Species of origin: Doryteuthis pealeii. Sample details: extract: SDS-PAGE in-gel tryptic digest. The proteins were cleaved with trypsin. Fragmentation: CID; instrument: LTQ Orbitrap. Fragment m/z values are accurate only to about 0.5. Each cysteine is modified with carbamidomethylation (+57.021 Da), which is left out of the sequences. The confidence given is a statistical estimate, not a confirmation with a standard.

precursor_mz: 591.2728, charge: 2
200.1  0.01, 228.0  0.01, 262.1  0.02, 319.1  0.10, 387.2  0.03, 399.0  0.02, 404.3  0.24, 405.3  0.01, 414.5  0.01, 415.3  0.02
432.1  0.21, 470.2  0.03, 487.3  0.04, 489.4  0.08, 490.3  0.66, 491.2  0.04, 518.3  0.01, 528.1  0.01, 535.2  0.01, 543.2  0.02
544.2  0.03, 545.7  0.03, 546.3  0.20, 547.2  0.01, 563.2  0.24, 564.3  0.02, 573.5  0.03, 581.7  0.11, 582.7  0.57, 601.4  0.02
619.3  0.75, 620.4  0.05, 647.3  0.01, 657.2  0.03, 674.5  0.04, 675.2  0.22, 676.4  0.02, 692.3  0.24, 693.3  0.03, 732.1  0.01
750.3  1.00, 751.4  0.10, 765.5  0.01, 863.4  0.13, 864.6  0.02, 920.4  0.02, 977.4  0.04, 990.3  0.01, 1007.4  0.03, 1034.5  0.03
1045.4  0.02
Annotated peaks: y2 +SR at 262.1 | y4 +PM at 490.3 | y5 +E at 619.3 | y6 +M at 750.3 | y7 +L at 863.4 | y8 +N at 977.4 | y8^2+ at 489.4 | y9 +G at 1034.5 | b3 +FGN at 319.1 | b4 +L at 432.1 | b5 +M at 563.2 | b6 +E at 692.3 | b8 +PM at 920.4 | b9 +S at 1007.4 | y5-H2O at 601.4 | b5-NH3 at 546.3 | b6-NH3 at 675.2 | a4 at 404.3 | parent-H2O^2+ at 582.7 | y4 M+1 at 491.2 | b5-NH3 M+1 at 547.2 | b5 M+1 at 564.3 | y5 M+1 at 620.4 | b6-NH3 M+1 at 676.4 | b6 M+1 at 693.3 | y6 M+1 at 751.4 | y7 M+1 at 864.6
Matches:
* FGNLMEPMSR	99%
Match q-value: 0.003; Residues the ladder does not order: P7-M8